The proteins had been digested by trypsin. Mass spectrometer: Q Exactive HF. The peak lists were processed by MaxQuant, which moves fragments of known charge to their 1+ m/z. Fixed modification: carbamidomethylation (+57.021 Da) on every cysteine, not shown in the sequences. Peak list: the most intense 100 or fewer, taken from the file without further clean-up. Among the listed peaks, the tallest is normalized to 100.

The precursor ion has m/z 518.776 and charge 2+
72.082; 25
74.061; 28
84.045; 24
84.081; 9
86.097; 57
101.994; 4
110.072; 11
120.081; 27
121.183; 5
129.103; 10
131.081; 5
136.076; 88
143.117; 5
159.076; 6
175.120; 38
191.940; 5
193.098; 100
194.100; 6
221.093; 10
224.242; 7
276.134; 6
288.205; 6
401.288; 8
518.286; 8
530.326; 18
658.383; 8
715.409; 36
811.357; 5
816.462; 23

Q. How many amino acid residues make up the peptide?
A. Length: 9 residues.

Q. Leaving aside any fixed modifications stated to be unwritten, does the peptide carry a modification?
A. Modifications to report: none.

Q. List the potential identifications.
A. GYTGQELIR, probability 0.99

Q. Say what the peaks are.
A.
- 193.10: a2
- 136.08: immonium Y
- 86.10: immonium L/I
- 175.12: y1
- 715.41: y6
- 74.06: immonium T
- 84.05: immonium E-H2O
- 816.46: y7
- 530.33: y4
- 221.09: b2
- 658.38: y5
- 401.29: y3
- 288.21: y2
- 194.10: a2 isotope
- 159.08: int(TG)
- 131.08: int(TG-CO)

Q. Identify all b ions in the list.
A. b2.